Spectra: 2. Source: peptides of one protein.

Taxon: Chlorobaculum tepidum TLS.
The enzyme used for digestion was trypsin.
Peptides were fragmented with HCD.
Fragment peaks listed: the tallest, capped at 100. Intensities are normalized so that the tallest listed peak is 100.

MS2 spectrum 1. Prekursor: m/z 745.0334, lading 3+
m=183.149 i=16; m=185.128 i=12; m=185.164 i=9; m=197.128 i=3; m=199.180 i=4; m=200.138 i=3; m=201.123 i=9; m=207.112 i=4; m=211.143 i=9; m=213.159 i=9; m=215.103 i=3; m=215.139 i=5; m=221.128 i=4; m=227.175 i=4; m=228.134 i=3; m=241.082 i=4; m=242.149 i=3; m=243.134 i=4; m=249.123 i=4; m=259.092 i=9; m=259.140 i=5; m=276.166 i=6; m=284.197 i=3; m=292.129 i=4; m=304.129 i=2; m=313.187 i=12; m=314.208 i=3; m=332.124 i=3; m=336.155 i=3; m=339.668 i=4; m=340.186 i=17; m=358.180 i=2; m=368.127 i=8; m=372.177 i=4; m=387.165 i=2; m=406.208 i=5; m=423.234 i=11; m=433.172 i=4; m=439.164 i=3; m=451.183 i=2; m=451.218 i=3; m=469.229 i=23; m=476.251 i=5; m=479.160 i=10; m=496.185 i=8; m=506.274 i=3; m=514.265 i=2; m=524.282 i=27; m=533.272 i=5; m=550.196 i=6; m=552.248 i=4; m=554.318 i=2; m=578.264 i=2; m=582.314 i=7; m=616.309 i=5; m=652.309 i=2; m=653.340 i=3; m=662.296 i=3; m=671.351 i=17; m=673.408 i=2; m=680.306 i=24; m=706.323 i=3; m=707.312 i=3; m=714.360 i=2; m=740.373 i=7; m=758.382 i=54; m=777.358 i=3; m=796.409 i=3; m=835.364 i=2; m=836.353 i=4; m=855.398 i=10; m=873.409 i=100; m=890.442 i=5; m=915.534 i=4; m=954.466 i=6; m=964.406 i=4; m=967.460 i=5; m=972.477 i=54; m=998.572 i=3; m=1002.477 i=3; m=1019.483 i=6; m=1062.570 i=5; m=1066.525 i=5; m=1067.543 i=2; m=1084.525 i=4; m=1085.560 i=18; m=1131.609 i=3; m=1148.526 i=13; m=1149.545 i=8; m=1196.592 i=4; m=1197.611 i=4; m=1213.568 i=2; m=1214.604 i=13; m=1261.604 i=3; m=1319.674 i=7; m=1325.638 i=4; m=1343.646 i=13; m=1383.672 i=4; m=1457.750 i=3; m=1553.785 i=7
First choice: ALQYGM[Oxidation]PLEELVDSFTFTR
Match probability: 0.99
Matched peaks: y2 at 276.17 | y3 at 423.23 | y4 at 524.28 | y5 at 671.35 | y6 at 758.38 | y7 at 873.41 | y8 at 972.48 | y9 at 1085.56 | y10 at 1214.60 | y11 at 1343.65 | y13 at 1553.79 | b2 at 185.13 | b3 at 313.19 | b4 at 476.25 | b5 at 533.27 | b6 at 680.31 | b7 at 777.36 | b8 at 890.44 | b9 at 1019.48 | b10 at 1148.53 | b11 at 1261.60 | y2-NH3 at 259.14 | y3-NH3 at 406.21 | y4-H2O at 506.27 | y5-H2O at 653.34 | y6-H2O at 740.37 | y7-H2O at 855.40 | y8-H2O at 954.47 | y9-H2O at 1067.54 | y10-H2O at 1196.59 | y11-H2O at 1325.64 | b6-CH4SO at 616.31 | b6-H2O at 662.30 | b10-CH4SO at 1084.53 | b11-CH4SO at 1197.61 | a6 at 652.31 | int. PL-CO at 183.15 | int. PL at 211.14 | int. VD at 215.10 | int. LE-CO at 215.14 | int. FT-CO at 221.13 | int. EE-H2O at 241.08 | int. LQ at 242.15 | int. LE at 243.13 | int. FT at 249.12 | int. EE at 259.09 | int. QY at 292.13 | int. SFT at 336.16 | int. PLE at 340.19 | int. M[Oxidation]PL at 358.18 | int. YGM[Oxidation] at 368.13 | int. LEE at 372.18 | int. DSFT at 451.18 | int. PLEE at 469.23 | int. QYGM[Oxidation] at 496.19 | int. PLEEL at 582.31
Probable co-eluting peptide: VLLLGLGSVGLM[Oxidation]VSEYLHYR/3 at m/z 745.75, with b2 at 213.16 | y7 at 967.46 | y8 at 1066.53 | y9 at 1213.57 | y11 at 1383.67

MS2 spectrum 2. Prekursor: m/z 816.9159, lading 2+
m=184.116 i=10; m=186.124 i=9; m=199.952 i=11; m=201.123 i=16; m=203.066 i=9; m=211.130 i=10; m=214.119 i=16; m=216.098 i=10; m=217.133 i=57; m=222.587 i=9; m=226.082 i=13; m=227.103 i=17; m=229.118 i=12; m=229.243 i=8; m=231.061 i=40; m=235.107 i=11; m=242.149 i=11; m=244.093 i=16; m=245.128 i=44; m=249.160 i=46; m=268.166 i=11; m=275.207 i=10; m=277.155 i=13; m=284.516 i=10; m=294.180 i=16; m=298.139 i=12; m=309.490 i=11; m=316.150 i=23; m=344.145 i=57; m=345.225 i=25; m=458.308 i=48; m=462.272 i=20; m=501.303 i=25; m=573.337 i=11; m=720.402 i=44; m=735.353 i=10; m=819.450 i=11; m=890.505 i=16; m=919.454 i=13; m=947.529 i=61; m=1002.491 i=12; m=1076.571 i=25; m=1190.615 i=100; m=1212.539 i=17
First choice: DDLVNEGGIFDLAVR
Match probability: 0.99
Matched peaks: y3 at 345.23 | y4 at 458.31 | y5 at 573.34 | y6 at 720.40 | y8 at 890.51 | y9 at 947.53 | y10 at 1076.57 | y11 at 1190.62 | b2 at 231.06 | b3 at 344.15 | a2 at 203.07 | a3 at 316.15 | int. VN-CO at 186.12 | int. DL-CO at 201.12 | int. VN at 214.12 | int. NE-CO at 216.10 | int. NE-H2O at 226.08 | int. DL at 229.12 | int. NE at 244.09

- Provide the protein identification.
  Vitamin B12-dependent ribonucleotide reductase (CT0578, Q8KEV4).

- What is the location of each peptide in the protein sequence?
  DDLVNEGGIFDLAVR (165-179), ALQYGMPLEELVDSFTFTR (979-997).

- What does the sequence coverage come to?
  34 of 1129 amino acid residues (3%).